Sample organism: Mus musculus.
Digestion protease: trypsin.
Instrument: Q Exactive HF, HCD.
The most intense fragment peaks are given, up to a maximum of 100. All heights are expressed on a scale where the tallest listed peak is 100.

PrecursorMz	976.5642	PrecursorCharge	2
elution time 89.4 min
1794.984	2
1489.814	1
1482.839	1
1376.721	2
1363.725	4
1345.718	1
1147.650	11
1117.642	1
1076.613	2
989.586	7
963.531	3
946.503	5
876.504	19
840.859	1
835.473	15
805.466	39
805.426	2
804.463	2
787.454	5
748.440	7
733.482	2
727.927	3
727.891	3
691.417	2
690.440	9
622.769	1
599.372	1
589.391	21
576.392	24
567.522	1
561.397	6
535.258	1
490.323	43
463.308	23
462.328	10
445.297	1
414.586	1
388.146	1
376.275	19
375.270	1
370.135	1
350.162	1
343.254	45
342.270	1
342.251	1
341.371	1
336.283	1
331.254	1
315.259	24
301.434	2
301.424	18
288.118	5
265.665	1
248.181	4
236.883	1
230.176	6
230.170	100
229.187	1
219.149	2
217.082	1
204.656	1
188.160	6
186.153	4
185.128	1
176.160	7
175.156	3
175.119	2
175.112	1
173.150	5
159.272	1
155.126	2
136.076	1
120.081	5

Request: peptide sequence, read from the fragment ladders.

The precursor is at m/z 976.5642, its charge is 2+, and its neutral mass is 1951.114 Da.

Starting from water plus a proton (19.018), the y series reads from the C-terminus:
y1 376.275: +357.257 = K(+229.16)
y2 463.308: +87.033 = S
y3 576.392: +113.084 = L/I
y4 691.417: +115.025 = D
y5 748.440: +57.023 = G
y6 835.473: +87.033 = S
y7 963.531: +128.058 = Q
y8 1076.613: +113.082 = L/I
y9 1147.650: +71.037 = A
y11 1363.725: +216.075 = perhaps D + T, or E + S (order unknown)
Last y ion to MH+: 588.40 = a gap that this step does not resolve

With a proton (1.007) as the starting point, the b ladder from the N-terminus reads:
b1 343.254: +342.247 = L/I with the terminal +229.16
b2 490.323: +147.069 = F
b3 589.391: +99.068 = V
b4 690.440: +101.049 = T
b5 805.466: +115.026 = D
b6 876.504: +71.038 = A
b7 989.586: +113.082 = L/I
b8 1117.642: +128.056 = Q
b(n) 1376.721: +259.079 = a gap that this step does not resolve
b(n) 1489.814: +113.093 = L/I
MH+ minus water minus the last b ion: 444.30 = perhaps K(+229.16) + S (order unknown)

The matching peptide is [TMT6plex]-LFVTDALQSGDISK[TMT6plex]; 1951.103 Da is its calculated mass. The ladders do not distinguish L from I.

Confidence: 99%
Marked peaks:
120.081  imm. F
185.128  int(AL)
217.082  int(TD)
230.170  whole tag
288.118  int(TDA)
315.259  a1
343.254  b1
376.275  y1
388.146  int(QSGD)
445.297  y2-H2O
462.328  a2
463.308  y2
490.323  b2
561.397  a3
576.392  y3
589.391  b3
690.440  b4
691.417  y4
748.440  y5
787.454  b5-H2O
805.466  b5
835.473  y6
876.504  b6
946.503  y7-NH3
963.531  y7
989.586  b7
1076.613  y8
1117.642  b8
1147.650  y9
1345.718  y11-H2O
1363.725  y11
1376.721  b11
1489.814  b12